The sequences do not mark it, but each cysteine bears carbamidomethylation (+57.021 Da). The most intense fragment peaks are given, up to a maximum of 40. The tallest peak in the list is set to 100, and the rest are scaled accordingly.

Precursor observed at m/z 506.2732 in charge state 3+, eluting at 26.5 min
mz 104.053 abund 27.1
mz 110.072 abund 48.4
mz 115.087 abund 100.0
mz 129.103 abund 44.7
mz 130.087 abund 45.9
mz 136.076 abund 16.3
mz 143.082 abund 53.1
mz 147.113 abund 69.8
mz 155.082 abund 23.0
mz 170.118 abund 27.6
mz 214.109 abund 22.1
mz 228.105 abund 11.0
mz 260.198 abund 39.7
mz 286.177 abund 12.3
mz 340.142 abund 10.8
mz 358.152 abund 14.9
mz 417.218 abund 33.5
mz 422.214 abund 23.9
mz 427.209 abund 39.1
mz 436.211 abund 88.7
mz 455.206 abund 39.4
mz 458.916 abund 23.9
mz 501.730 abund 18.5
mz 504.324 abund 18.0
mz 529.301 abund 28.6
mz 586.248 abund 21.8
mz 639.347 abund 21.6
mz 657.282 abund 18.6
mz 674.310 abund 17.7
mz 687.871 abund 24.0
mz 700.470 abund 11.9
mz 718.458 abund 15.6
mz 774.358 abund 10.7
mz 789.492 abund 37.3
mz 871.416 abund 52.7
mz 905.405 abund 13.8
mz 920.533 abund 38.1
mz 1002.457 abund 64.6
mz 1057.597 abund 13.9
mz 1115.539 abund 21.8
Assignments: a(2) = 115.09, y(1) = 147.11, b(2) = 143.08, imm H = 110.07, y(1)-NH3 = 130.09, y(1)-H2O = 129.10, y(2) = 260.20, internal PGYH = 455.21, y(7) = 920.53, y(6) = 789.49, internal MAK[hydroxyisobutyryl] = 417.22, y(8)++ = 529.30, imm M = 104.05, y(11)++ = 687.87, y(11)+++ = 458.92, internal PG = 155.08, internal PGYHM = 586.25, y(10)++ = 639.35, internal PGYHMA = 657.28, y(4) = 504.32, imm Y = 136.08, y(5) = 718.46, internal GYH = 358.15, y(8) = 1057.60, internal AK[hydroxyisobutyryl] = 286.18, internal HMA = 340.14
First choice: AAPGYHMAK[hydroxyisobutyryl]MIIK
How sure: good
Lower-ranked matches: none
Elemental formula: C69H113N17O17S2
Monoisotopic mass: 1515.7942 Da
Precursor mass error: +2.4 ppm
Backbone bonds with an ion: 9 of 12
Order not fixed by the main ion series: G4-Y5, M10-I11

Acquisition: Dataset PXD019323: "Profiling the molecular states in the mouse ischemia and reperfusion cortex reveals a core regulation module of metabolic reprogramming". The biological source of the sample is Mus musculus. Protein digestion was performed with trypsin. The fragmentation method was HCD, and the measurements were made on Q Exactive Plus.